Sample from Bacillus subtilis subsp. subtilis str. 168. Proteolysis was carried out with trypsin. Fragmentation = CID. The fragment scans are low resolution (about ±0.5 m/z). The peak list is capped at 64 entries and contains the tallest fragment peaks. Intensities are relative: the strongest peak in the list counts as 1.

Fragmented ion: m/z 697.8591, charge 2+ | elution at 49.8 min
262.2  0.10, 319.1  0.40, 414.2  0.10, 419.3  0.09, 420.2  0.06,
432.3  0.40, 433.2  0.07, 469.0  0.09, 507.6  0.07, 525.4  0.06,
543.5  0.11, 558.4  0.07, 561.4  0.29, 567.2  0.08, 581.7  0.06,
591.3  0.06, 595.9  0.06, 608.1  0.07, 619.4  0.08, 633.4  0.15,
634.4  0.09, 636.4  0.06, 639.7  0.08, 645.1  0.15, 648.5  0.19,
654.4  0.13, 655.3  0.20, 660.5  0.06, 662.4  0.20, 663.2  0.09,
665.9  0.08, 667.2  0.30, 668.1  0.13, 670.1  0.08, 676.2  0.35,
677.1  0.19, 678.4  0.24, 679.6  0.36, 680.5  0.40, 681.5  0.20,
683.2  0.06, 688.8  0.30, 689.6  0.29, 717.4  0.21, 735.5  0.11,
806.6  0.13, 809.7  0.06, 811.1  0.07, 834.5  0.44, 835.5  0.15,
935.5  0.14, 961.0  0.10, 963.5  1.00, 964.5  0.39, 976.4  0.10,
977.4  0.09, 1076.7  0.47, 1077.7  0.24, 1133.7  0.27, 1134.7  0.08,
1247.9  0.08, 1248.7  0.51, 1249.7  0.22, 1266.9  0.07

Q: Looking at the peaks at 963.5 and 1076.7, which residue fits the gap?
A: The spacing of 113.2 matches leucine or isoleucine (L/I), whose residue mass is 113.1.

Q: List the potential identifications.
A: {"VYRMQGVEIGDK": "confident"}

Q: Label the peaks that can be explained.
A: 262.2: y2, 319.1: y3, 414.2: y4-18 or y8-18^2, 419.3: b3, 432.3: y4, 433.2: y4 13C, 561.4: y5, 648.5: y11^2, 678.4: b5, 688.8: p-18^2, 717.4: y7, 735.5: b6, 834.5: b7, 835.5: b7 13C, 963.5: b8, 964.5: b8 13C, 976.4: y9, 1076.7: b9, 1077.7: b9 13C, 1133.7: b10, 1134.7: b10 13C, 1248.7: b11, 1249.7: b11 13C

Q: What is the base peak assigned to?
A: Identity of m/z 963.5: b8 - the first 8 residues (VYRMQGVE), charge 1+.

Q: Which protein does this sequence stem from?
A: DNA-directed RNA polymerase subunit beta' (rpoC, P37871), residues 1054 to 1065.

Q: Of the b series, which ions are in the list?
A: b3, b5, b6, b7, b8, b9, b10 and b11.

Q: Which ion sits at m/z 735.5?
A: The signal at m/z 735.5 corresponds to b6, namely the first 6 residues (VYRMQG), charge 1+.